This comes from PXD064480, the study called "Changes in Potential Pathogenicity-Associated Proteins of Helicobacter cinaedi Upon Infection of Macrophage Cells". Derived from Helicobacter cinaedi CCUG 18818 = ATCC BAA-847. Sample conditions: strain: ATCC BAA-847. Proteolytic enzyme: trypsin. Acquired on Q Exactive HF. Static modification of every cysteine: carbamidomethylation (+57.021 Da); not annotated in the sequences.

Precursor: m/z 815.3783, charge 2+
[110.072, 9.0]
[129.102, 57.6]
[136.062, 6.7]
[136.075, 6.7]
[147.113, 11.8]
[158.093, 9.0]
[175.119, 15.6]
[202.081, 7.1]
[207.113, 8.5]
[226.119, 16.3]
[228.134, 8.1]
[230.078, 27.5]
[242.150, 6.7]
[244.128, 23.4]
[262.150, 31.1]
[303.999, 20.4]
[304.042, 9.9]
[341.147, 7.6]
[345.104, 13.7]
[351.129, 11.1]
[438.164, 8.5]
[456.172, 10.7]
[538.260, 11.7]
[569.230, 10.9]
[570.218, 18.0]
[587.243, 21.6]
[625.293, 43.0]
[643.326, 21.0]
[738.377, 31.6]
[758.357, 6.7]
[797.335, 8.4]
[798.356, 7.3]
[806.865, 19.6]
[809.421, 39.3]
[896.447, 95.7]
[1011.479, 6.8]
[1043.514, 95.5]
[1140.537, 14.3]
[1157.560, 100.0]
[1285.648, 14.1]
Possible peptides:
* NDDKNFSAISFESR (firm, 99%)
Calculated monoisotopic mass: 1628.7431 Da | Mass error: -0.6 ppm | Backbone bonds with an ion: 12 of 13 | Protein match: NADH dehydrogenase, C subunit (nuoC, A0ABN0BAJ4) | Organism: Helicobacter cinaedi
Annotated peaks:
158.093	y1-NH3
175.119	y1
202.081	a2
230.078	b2
244.128	int DK
262.150	y2
345.104	b3
456.172	b4-NH3
538.260	y4
569.230	b5-H2O
570.218	b5-NH3
587.243	b5
625.293	y5
643.326	y11++
738.377	y6
758.357	y13++
806.865	p-NH3++
809.421	y7
896.447	y8
1043.514	y9
1140.537	y10-NH3
1157.560	y10
1285.648	y11